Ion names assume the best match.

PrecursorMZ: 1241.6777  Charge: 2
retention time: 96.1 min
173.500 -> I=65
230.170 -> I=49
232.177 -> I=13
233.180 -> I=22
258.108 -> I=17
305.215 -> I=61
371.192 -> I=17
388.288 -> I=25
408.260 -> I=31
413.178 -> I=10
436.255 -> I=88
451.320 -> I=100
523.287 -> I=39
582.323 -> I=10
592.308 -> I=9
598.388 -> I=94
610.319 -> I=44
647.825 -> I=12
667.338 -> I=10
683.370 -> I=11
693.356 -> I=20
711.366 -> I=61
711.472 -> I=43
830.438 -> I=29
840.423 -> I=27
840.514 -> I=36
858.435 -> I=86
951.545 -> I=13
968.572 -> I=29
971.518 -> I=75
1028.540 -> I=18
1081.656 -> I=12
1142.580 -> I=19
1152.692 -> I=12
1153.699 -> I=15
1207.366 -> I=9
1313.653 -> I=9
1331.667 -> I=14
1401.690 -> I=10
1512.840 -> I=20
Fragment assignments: y(1) = 451.320; y(2) = 598.388; y(3) = 711.472; y(4) = 840.514; y(5) = 968.572; y(6) = 1081.656; y(7) = 1152.692; b(1) = 436.255; b(2) = 523.287; b(3) = 610.319; b(4) = 711.366; b(5) = 858.435; b(6) = 971.518; b(7) = 1028.540; b(8) = 1142.580; b(11) = 1401.690; y(5)-17 = 951.545; b(3)-18 = 592.308; b(4)-18 = 693.356; b(5)-18 = 840.423; a(1) = 408.260; a(3) = 582.323; a(4) = 683.370; a(5) = 830.438; int. QE = 258.108; int. IQE = 371.192; tag ion = 305.215; y(7) isotope = 1153.699
Hits: {"(tmtpro)-MSSTFIGNSTAIQELFK(tmtpro)": "99%"}
Modifications: a TMTpro tag on the N-terminus and a TMTpro tag on K17
Share of listed intensity explained: 80%
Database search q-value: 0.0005
Neutral mass: 2481.341 Da
Order not shown by the fragments: S9-T10

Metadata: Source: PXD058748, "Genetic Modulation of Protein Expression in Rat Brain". The sample under study is from Rattus norvegicus. The sample: material: whole brain. The digest was prepared with trypsin. Instrument and fragmentation method: Orbitrap Fusion, HCD.